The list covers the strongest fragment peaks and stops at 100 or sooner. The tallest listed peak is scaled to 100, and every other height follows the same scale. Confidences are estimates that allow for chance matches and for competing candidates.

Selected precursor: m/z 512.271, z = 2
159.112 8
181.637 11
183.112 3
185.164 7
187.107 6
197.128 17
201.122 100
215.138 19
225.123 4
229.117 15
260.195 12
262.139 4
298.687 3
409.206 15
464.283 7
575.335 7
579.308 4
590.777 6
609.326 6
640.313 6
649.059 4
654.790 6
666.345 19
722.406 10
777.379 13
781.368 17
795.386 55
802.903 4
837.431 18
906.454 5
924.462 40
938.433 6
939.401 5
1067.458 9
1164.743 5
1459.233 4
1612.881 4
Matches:
#1 VSDFESVLK (very strong, 99%)
Modified residues: none
Molecular formula: C46H74N10O16
Theoretical neutral mass: 1022.5284 Da
Intensity explained: 26%
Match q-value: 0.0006
Protein match: Protein transport protein SEC20 (SEC20, P28791)
Protein's organism: Saccharomyces cerevisiae
Precursor neutral mass: 1022.527 Da
Peak identities:
924.462 → y8
215.138 → y4-NH3++
837.431 → y7
260.195 → y2
722.406 → y6
159.112 → a2
575.335 → y5
187.107 → b2
906.454 → y8-H2O
Likely co-fragmented peptide: DIESDGFIK (2+), giving b2 229.117, y4 464.283, y5 579.308, y6 666.345, y7 795.386

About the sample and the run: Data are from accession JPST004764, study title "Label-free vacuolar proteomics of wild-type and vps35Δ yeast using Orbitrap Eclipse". The sample is from Saccharomyces cerevisiae. Recorded for this sample: strain: BY4741; material: isolated vacuoles; genotype: vps35 deletion; time: stationary phase. Digestion was done with trypsin. Mass spectrometer Orbitrap Eclipse, fragmentation HCD.